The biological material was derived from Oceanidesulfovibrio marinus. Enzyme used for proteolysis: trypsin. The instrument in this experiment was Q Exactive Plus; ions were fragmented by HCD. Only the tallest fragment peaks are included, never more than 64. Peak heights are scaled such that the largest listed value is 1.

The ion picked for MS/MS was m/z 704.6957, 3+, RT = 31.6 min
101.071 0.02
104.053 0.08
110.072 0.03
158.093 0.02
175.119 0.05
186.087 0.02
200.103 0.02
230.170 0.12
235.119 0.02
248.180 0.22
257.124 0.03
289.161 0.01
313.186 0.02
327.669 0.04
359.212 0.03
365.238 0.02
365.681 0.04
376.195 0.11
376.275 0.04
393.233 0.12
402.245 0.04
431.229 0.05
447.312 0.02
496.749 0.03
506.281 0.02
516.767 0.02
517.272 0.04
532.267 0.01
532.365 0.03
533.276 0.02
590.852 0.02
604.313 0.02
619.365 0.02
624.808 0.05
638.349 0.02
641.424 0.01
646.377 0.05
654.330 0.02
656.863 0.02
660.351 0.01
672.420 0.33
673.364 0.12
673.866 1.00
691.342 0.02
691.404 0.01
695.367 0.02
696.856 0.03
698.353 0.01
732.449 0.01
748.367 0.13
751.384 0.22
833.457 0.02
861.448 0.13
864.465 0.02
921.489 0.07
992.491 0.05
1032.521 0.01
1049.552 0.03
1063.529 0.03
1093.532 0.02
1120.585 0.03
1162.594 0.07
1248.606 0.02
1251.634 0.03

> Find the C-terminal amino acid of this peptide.
R, arginine.

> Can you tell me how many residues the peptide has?
It contains 18 residues.

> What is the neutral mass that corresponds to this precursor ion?
Using (m/z − 1.00728) × 3, the mass is 2111.065 Da.

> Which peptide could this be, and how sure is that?
#1 [+229.1629]-SSEASGLMAQGLPHDLNR 99%

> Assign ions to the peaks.
751.384	y6
861.448	b7
748.367	b6
230.170	intact tag
376.195	y6^2
104.053	immonium M
921.489	y8
175.119	y1
992.491	b8
402.245	y3
517.272	y4
327.669	y5^2
1063.529	b9
1251.634	y11
1120.585	y10
257.124	internal AQG
110.072	immonium H
1049.552	y9
1248.606	b11
654.330	y5
200.103	internal AQ
604.313	b4
101.071	immonium Q
533.276	b3
235.119	internal PH
186.087	internal QG
864.465	y7
516.767	y9-NH3^2
158.093	y1-NH3
691.342	b5
833.457	a7
1032.521	y9-NH3
289.161	y2

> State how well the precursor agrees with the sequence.
Since the calculated m/z is 704.6950, the error works out to +1.0 ppm.

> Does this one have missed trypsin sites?
None.